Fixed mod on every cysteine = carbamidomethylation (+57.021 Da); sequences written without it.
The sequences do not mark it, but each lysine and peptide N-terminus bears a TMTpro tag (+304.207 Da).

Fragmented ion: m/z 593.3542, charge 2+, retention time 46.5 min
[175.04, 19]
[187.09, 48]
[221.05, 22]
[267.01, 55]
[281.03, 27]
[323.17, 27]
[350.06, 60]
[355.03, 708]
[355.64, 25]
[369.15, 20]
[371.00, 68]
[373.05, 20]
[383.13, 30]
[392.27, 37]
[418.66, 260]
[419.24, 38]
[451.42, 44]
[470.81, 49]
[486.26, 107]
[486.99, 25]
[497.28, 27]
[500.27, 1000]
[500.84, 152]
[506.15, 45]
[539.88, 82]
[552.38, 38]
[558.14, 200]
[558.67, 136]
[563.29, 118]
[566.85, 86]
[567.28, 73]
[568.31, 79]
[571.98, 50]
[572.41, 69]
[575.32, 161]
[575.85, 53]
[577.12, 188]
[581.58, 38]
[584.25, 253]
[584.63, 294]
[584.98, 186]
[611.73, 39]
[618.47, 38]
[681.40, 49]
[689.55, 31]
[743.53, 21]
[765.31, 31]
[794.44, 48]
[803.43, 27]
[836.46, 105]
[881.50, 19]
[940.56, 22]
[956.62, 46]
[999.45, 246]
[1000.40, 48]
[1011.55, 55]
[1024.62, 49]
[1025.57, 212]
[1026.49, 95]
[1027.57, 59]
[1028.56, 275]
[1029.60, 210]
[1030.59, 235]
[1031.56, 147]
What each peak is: y1 = 175.04; y3 = 383.13; b1 = 392.27; y5 = 497.28; y6 = 568.31; parent-H2O++ = 584.63; b3 = 618.47; y7 = 681.40; b4 = 689.55; y8 = 794.44; b6 = 803.43; b7 = 940.56; b8 = 1011.55
Call: SLLAGGHAR
P(correct): 90%
Close rivals: -
Error: -1.0 ppm
Intensity explained: 11%
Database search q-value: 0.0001
Protein: 3-methylmercaptopropionyl-CoA ligase (DmdB) (KY5_3951c, A0A291QB85)
Position in protein: 148-156
Taxon: Streptomyces formicae
Neutral mass: 1184.694 Da

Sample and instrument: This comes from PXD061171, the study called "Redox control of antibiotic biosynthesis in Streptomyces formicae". Sample species: Streptomyces formicae. Experimental condition: material: whole-cell biomass; medium: SFM agar; time: 5 days growth. The protease here was trypsin. Data were collected with CID fragmentation on Orbitrap Eclipse. Expect fragment mass errors of up to 0.5 m/z.